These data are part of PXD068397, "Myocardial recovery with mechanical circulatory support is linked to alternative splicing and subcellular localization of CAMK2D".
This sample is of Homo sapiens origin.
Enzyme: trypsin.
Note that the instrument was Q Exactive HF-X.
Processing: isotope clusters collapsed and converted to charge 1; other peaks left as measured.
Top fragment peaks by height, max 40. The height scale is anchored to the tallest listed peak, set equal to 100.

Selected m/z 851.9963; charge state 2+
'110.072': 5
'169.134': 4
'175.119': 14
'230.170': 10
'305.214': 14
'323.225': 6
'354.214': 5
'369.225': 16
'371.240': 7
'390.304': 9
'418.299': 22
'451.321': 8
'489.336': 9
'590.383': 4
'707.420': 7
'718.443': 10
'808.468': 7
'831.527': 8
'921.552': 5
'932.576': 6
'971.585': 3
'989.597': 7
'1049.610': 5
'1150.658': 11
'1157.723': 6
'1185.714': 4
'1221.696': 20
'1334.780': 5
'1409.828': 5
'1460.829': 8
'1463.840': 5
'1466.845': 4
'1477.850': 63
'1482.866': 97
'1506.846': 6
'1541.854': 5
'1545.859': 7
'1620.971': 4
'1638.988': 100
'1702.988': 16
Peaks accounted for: y1 175.119; y3 371.240; b1 418.299; b2 489.336; b3 590.383; b4 718.443; b5 831.527; b6 932.576; b7 989.597; b9 1185.714; y3-NH3 354.214; y7-CH4SO 707.420; y8-CH4SO 808.468; y9-CH4SO 921.552; y10-CH4SO 1049.610; y11-CH4SO 1150.658; y12-CH4SO 1221.696; b7-H2O 971.585; a1 390.304; a9 1157.723; parent 1702.988; cleaved tag 305.214
Peptide call: [TMTpro]-LATQLTGPVM[Oxidation]PVR (confident, 99%)
Modifications: a TMTpro tag on the N-terminus and oxidation on M10; Formula: C69[13C]7H132N18[15N]2O21S; Calculated monoisotopic mass: 1701.9772 Da; Cleavages seen: 10 of 12; Organism: Homo sapiens; Order not shown by the fragments: P8-V9, P11-V12